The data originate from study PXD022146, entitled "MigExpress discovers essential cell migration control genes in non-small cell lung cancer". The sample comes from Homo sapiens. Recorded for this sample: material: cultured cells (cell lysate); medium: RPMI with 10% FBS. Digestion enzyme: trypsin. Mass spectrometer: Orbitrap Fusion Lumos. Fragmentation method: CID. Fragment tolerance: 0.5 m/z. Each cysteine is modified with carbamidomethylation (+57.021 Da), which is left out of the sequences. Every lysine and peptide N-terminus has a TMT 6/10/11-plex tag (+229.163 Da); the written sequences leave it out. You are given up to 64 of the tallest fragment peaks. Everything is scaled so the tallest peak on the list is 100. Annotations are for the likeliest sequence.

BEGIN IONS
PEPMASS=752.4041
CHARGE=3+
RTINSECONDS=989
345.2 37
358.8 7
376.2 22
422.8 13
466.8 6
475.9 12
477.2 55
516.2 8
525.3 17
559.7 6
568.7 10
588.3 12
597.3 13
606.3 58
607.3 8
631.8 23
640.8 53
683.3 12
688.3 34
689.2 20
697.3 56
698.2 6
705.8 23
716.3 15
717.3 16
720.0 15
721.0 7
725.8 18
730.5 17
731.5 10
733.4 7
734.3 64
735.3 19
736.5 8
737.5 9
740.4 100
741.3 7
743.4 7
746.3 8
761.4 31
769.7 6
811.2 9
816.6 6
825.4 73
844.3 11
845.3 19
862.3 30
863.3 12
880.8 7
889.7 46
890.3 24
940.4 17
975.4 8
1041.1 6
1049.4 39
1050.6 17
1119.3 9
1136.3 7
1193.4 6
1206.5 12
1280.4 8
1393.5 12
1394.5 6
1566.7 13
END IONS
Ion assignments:
* 376.2 = y1 +K
* 477.2 = y2 +T
* 606.3 = y3 +E
* 734.3 = y4 +Q
* 862.3 = y5 +Q
* 975.4 = y6 +L
* 1206.5 = y9 +SGS
* 740.4 = y12(2+) +SSV
* 1566.7 = y13 +S
* 345.2 = b4(2+)
* 475.9 = b7(2+) +SSS
* 1049.4 = b8 +V
* 525.3 = b8(2+)
* 1136.3 = b9 +S
* 568.7 = b9(2+)
* 1193.4 = b10 +G
* 597.3 = b10(2+)
* 1280.4 = b11 +S
* 640.8 = b11(2+)
* 1393.5 = b12 +L
* 761.4 = b13(2+) +Q
* 825.4 = b14(2+) +Q
* 889.7 = b15(2+) +E
* 940.4 = b16(2+) +T
* 716.3 = y4-H2O
* 717.3 = y4-NH3
* 844.3 = y5-H2O
* 516.2 = b8-H2O(2+)
* 559.7 = b9-H2O(2+)
* 631.8 = b11-H2O(2+)
* 816.6 = b14-H2O(2+)
* 880.8 = b15-H2O(2+)
* 588.3 = y3-H2O or b10-H2O(2+)
* 697.3 = b12(2+) or y11(2+)
* 845.3 = b6-H2O or y5-NH3
* 746.3 = precursor-H2O(3+)
* 607.3 = y3 isotope
* 735.3 = y4 isotope
* 1050.6 = b8 isotope
* 1394.5 = b12 isotope
Rank 1: RSTDSSSVSGSLQQETK 0.99
Modified residues: only the fixed ones; Calculated monoisotopic mass: 2254.1807 Da; Mass error: +4.3 ppm; Backbone bonds with an ion: 12 of 16; Source protein: Caspase activity and apoptosis inhibitor 1 (CAAP1, Q9H8G2); Neutral mass: 2254.190 Da; Residues whose order the peaks leave open: R1-D4